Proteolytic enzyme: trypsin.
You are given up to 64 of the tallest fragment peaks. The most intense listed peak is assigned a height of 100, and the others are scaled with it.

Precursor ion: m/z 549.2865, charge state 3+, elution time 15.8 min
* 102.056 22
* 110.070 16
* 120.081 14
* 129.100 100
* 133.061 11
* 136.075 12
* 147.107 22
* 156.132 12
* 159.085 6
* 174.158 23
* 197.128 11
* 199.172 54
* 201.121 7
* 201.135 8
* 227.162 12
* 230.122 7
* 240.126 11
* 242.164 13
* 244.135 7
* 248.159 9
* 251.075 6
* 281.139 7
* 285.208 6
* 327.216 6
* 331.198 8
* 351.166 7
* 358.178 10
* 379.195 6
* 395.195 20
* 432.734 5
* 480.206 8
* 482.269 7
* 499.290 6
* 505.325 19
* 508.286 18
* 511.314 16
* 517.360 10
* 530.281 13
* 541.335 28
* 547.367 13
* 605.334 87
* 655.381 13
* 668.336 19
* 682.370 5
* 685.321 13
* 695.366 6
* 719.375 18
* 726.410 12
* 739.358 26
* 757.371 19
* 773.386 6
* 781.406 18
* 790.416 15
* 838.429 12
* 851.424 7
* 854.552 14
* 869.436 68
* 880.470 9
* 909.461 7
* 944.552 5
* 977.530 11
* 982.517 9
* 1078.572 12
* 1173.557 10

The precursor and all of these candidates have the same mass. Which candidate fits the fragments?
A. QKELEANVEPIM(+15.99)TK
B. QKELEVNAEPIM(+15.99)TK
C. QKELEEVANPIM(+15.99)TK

Candidate C. The matched b and y ions number 5 for A, 5 for B and 9 for C.

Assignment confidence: very high, 99%
Labelled peaks: 605.33 = y5; 541.34 = y5-CH4SO; 739.36 = b6-H2O; 102.06 = Imm-E; 395.20 = y3; 757.37 = b6; 719.38 = y6; 508.29 = y4; 790.42 = y7; 120.08 = b2-H2O^2; 655.38 = y6-CH4SO; 838.43 = b7-H2O; 358.18 = PIM(+15.99) internal; 248.16 = y2; 331.20 = y3-CH4SO; 909.46 = b8-H2O; 482.27 = b4-NH3; 499.29 = b4; 379.20 = b6^2; 773.39 = y7-NH3